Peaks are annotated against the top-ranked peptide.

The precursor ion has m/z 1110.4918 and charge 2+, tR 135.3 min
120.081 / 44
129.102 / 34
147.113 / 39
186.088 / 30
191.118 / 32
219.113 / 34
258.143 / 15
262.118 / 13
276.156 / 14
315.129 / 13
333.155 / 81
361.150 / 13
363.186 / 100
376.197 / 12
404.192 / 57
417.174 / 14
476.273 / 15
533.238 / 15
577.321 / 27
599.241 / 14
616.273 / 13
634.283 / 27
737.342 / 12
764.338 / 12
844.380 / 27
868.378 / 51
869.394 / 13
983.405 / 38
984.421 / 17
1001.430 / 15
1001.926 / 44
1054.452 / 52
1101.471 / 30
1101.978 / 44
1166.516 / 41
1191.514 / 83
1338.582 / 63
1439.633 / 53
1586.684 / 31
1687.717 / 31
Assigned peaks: [(363.186, "y3"), (1191.514, "y10"), (333.155, "b3"), (1338.582, "y11"), (404.192, "b4"), (1439.633, "y12"), (1054.452, "y9"), (868.378, "y7"), (120.081, "immonium F"), (1101.978, "precursor-NH3^2"), (1166.516, "b10"), (147.113, "y1"), (983.405, "y8"), (129.102, "y1-H2O"), (219.113, "b2"), (191.118, "a2"), (1586.684, "y13"), (1687.717, "y14"), (186.088, "int(NA)"), (1101.471, "precursor-H2O^2"), (844.380, "y14^2"), (577.321, "y5"), (634.283, "b6"), (533.238, "b5"), (1001.430, "y17^2"), (476.273, "y4"), (258.143, "y2-H2O"), (276.156, "y2"), (315.129, "int(NAE)"), (262.118, "int(FN)"), (616.273, "b6-H2O"), (737.342, "y6"), (376.197, "a4"), (764.338, "b7-NH3")]
Ranked matches:
#1 AFNAETFTFHADMC[Carbamidomethyl]TLSEK (very high)
PTMs: carbamidomethylation on C14; Formula: C97H142N24O32S2; Precursor mass error: +1.2 ppm; Intensity explained: 91%; Bonds covered: 17 of 18; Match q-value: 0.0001; Measured neutral mass: 2218.969 Da

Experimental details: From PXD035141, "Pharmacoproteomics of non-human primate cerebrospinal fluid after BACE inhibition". Sample species: Macaca mulatta. Sample conditions: material: cerebrospinal fluid. Enzyme: trypsin. The instrument was Q Exactive, and the fragmentation method was HCD.